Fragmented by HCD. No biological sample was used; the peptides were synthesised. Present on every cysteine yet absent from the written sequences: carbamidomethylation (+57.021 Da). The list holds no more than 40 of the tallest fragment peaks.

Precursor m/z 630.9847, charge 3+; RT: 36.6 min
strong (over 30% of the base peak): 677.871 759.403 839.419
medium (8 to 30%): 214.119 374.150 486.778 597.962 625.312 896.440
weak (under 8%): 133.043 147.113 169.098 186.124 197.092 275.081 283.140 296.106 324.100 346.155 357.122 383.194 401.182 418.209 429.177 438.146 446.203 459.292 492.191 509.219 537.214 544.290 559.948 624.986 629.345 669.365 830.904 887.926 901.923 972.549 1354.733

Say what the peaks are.
ion	m/z
imm(C(cam))	133.04
y1+	147.11
a2+	186.12
b2-NH3+	197.09
b2+	214.12
int(NC)	275.08
int(CY-CO)	296.11
int(CY)	324.10
a3+	346.16
b3-NH3+	357.12
b3+	374.15
int(PGID)	383.19
int(NCY)	438.15
y4+	459.29
y8++	486.78
a4+	509.22
b4+	537.21
y9++	544.29
y14+++	559.95
y15+++	597.96
parent-H2O+++	624.99
parent-NH3+++	625.31
y11++	629.35
y12++	677.87
y13++	759.40
y14-NH3++	830.90
y14++	839.42
y15-NH3++	887.93
y15++	896.44
y8+	972.55
y12+	1354.73

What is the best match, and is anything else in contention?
{"VNCYPGIDIREDLAQK": "very high"}